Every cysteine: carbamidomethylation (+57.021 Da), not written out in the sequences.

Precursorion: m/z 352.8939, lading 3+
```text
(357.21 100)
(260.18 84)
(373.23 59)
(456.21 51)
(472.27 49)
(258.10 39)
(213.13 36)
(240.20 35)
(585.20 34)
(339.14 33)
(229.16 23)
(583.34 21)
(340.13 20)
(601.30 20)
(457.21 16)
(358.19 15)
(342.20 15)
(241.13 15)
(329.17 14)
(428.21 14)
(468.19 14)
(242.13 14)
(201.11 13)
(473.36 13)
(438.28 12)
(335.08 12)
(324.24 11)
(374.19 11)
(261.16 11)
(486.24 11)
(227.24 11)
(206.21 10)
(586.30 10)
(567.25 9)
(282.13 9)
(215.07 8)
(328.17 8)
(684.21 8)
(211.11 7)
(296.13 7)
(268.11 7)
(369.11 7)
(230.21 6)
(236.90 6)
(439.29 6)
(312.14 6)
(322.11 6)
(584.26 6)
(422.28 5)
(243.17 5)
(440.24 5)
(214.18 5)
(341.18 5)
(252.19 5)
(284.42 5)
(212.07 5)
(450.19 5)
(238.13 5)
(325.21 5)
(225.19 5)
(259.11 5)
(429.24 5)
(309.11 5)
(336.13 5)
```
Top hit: KEVVEVLIK [confident]
Modified residues: none; Molecular formula: C49H89N11O14; Theoretical neutral mass: 1055.6590 Da; Precursor mass error: +0.8 ppm; Cleavages seen: 6 of 8; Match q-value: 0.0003; Residues the ladder does not order: K1-E2, I8-K9
Peak annotations: 258.10 (b2); 260.18 (y2); 329.17 (a3); 339.14 (b3-H2O); 357.21 (b3); 358.19 (b3 iso1); 373.23 (y3); 374.19 (y3 iso1); 456.21 (b4 or b8²⁺); 472.27 (y4); 473.36 (y4 iso1); 567.25 (b5-H2O); 583.34 (y5-H2O); 584.26 (y5-H2O iso1); 585.20 (b5); 586.30 (b5 iso1); 601.30 (y5)

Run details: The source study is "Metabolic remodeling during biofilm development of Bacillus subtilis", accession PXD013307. Sampled organism(s): Bacillus subtilis subsp. subtilis NCIB 3610 = ATCC 6051 = DSM 10. Conditions of this sample: strain: NCIB 3610; material: pellicle biofilm cells; time: 28 h. Cleavage enzyme: trypsin. The fragments were produced by HCD. Fragments were measured at unit resolution, so match them within 0.5 m/z.